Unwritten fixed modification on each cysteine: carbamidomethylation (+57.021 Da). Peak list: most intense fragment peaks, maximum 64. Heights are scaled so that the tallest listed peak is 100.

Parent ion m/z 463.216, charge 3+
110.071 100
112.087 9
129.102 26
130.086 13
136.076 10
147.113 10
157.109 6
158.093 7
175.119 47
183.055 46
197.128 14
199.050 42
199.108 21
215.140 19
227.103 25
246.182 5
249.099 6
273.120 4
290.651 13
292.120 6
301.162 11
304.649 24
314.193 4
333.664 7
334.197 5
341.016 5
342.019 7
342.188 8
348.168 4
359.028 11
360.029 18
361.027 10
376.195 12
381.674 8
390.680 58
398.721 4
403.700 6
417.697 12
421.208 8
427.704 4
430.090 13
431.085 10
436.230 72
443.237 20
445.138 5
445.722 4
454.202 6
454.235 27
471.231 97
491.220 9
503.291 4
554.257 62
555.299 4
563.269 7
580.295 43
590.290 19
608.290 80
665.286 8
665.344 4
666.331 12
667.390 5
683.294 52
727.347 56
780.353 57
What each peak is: {"y1": 175.119, "y4": 554.257, "y5": 683.294, "y6": 780.353, "y6++": 390.680, "b3": 342.188, "b4": 471.231, "b5": 608.290, "b5++": 304.649, "b7++": 417.697, "y1-H2O": 157.109, "y1-NH3": 158.093, "y2-NH3": 273.120, "y5-H2O": 665.286, "y6-H2O++": 381.674, "b4-NH3": 454.202, "a3": 314.193, "a4": 443.237, "a5": 580.295, "internal PE-CO": 199.108, "internal PE": 227.103, "imm. H": 110.071, "imm. R-NH3": 112.087, "imm. Y": 136.076}
Suggested sequence: RNAEHPEYTDR, probability 99%
Modified residues: none | Molecular formula: C57H86N20O21 | Theoretical neutral mass: 1386.6276 Da | Share of listed intensity explained: 58% | Cleavages seen: 6 of 10 | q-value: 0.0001 | Neutral mass: 1386.626 Da | Order not shown by the fragments: R1-A3, Y8-D10

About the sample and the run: The proteins had been digested by trypsin. The instrument was Orbitrap Exploris 480, and the fragmentation method was HCD.